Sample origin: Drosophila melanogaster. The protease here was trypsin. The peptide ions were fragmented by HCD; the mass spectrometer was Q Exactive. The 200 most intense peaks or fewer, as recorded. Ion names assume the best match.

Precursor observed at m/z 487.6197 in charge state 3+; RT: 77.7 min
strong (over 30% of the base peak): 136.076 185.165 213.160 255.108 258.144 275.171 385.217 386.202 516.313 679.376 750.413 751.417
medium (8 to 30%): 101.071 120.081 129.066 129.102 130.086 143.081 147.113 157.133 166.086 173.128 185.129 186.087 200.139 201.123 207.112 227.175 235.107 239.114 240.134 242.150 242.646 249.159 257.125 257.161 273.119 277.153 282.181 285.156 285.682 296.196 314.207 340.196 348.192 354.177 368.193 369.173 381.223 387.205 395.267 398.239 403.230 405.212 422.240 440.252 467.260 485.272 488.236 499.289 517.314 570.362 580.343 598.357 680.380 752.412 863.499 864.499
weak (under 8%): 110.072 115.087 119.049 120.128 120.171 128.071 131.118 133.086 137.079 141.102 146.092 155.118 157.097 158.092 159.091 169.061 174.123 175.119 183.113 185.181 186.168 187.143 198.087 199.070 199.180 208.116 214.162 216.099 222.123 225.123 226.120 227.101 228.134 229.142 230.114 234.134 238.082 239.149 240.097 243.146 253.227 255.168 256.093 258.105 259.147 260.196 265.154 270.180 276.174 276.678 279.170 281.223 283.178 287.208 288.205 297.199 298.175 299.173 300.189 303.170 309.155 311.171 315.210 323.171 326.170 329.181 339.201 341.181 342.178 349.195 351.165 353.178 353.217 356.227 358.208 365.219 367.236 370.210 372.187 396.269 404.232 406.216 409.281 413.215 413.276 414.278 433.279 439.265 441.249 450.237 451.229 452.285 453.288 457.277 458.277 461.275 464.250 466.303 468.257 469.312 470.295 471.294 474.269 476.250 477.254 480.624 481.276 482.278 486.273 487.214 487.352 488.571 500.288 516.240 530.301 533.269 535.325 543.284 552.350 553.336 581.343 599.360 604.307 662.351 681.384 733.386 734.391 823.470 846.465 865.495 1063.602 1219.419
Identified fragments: y1 (147.113) | y2 (275.171) | y3 (403.230) | y4 (516.313) | y5 (679.376) | y5++ (340.196) | y6 (750.413) | y7 (863.499) | b2 (213.160) | b3 (270.180) | b4 (398.239) | b5 (485.272) | b6 (598.357) | y1-H2O (129.102) | y1-NH3 (130.086) | y2-H2O (257.161) | y2-NH3 (258.144) | y3-H2O (385.217) | y3-NH3 (386.202) | y4-NH3 (499.289) | y5-NH3 (662.351) | y6-NH3 (733.386) | y7-NH3 (846.465) | b5-H2O (467.260) | b6-H2O (580.343) | a2 (185.165) | a5 (457.277) | a6 (570.362) | internal VG (157.097) | internal IA-CO (157.133) | internal GQ-CO (158.092) | internal SI-CO (173.128) | internal SI-H2O (183.113) | internal IA (185.129) | internal GQ (186.087) | internal QS-H2O (198.087) | internal II-CO (199.180) | internal SI (201.123) | internal AY-CO (207.112) | internal QS (216.099) | internal II (227.175) | internal AY (235.107) | internal LQ (242.150) | internal YL-CO (249.159) | internal GQS-H2O (255.108) | internal QQ (257.125) | internal GQS (273.119) | internal YL (277.153) | internal VGQ (285.156) | internal SII-H2O (296.196) | internal QSI-H2O (311.171) | internal SII (314.207) | internal QSI (329.181) | internal IAY (348.192) | internal LQQ (370.210) | internal VGQS (372.187) | internal YLQ (405.212) | internal IIAY (461.275) | internal AYLQ (476.250) | internal YLQQ (533.269) | immonium Q (101.071) | immonium Y (136.076) | immonium Y iso1 (137.079) | a2 iso1 (186.168) | internal AY-CO iso1 (208.116) | b2 iso1 (214.162) | y2-NH3 iso1 (259.147) | y2 iso1 (276.174) | internal SII-H2O iso1 (297.199) | internal SII iso1 (315.210) | internal IAY iso1 (349.195) | y3-NH3 iso1 (387.205) | y3 iso1 (404.232) | internal YLQ iso1 (406.216) | a5 iso1 (458.277) | internal AYLQ iso1 (477.254) | b5 iso1 (486.273) | y4-NH3 iso1 (500.288) | y4 iso1 (517.314) | b6-H2O iso1 (581.343) | b6 iso1 (599.360) | y5 iso1 (680.380) | y5 iso2 (681.384) | y6-NH3 iso1 (734.391) | y6 iso1 (751.417) | y7 iso1 (864.499) | y7 iso2 (865.495)
Shortlist:
#1 LVGQSIIAYLQQK - 99%
Modifications: none; Formula: C67H113N17O19; Theoretical neutral mass: 1459.8399 Da; Share of listed intensity explained: 70%; Species: Drosophila melanogaster; Residues the ladder does not order: L1-V2